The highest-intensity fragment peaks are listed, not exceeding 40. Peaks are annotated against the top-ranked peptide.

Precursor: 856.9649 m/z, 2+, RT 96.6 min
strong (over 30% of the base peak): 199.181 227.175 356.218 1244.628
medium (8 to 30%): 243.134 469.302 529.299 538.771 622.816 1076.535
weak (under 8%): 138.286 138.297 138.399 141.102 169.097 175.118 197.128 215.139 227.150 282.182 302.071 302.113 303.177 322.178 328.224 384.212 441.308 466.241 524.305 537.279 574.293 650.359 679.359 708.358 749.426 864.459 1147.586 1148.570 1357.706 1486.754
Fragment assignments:
| m/z | ion |
|---|---|
| 175.12 | y1 |
| 303.18 | y2 |
| 466.24 | y3 |
| 537.28 | y4 |
| 650.36 | y5 |
| 749.43 | y6 |
| 864.46 | y7 |
| 1076.54 | y9 |
| 538.77 | y9++ |
| 1147.59 | y10 |
| 574.29 | y10++ |
| 1244.63 | y11 |
| 622.82 | y11++ |
| 1357.71 | y12 |
| 679.36 | y12++ |
| 1486.75 | y13 |
| 227.18 | b2 |
| 356.22 | b3 |
| 469.30 | b4 |
| 199.18 | a2 |
| 328.22 | a3 |
| 441.31 | a4 |
| 141.10 | internal PA-CO |
| 169.10 | internal PA |
| 215.14 | internal IE-CO |
| 243.13 | internal IE |
| 282.18 | internal LPA |
Interpretation: LIELPAPDDVIAYQR (prob. 99%)
PTMs: none | Elemental formula: C78H125N19O24 | Calculated mass: 1711.9145 Da | Precursor mass error: +0.4 ppm | Share of listed intensity explained: 92% | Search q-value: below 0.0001 | Neutral mass: 1711.915 Da

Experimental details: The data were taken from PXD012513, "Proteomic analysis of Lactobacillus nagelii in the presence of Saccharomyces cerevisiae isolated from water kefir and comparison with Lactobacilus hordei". Sample conditions: organism: Liquorilactobacillus hordei; strain: TMW 1.1822; material: whole culture cells; treatment: none (single culture); time: 10 hour; medium: water kefir medium. Enzymatic digestion was performed using trypsin. Tandem mass spectra were obtained on Q Exactive HF by means of HCD fragmentation.